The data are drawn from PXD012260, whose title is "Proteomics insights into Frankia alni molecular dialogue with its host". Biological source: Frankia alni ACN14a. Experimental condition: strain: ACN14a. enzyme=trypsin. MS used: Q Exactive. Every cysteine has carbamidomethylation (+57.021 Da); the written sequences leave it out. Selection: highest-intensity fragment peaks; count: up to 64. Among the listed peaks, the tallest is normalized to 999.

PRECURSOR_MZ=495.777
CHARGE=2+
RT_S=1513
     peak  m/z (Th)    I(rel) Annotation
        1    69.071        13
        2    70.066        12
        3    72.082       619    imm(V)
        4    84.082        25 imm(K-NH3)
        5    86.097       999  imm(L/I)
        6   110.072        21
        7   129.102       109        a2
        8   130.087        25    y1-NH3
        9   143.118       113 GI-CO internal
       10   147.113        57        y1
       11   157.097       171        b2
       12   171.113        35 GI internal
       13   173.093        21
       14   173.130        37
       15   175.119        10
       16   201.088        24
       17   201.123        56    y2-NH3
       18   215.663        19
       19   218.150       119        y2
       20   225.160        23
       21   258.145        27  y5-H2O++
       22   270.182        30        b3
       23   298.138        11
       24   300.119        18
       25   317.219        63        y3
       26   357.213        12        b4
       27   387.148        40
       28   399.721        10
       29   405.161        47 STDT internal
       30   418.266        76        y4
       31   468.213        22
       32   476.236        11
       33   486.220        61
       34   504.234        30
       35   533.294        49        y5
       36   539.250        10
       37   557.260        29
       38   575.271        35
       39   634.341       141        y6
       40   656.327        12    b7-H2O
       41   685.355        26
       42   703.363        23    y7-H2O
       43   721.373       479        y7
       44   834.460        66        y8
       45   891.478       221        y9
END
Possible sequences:
#1 VGISTDTVAK: 99%
Modified residues: none
Share of listed intensity explained: 88%
Backbone bonds with an ion: 9 of 9
Neutral mass: 989.539 Da
Residues the ladder does not order: none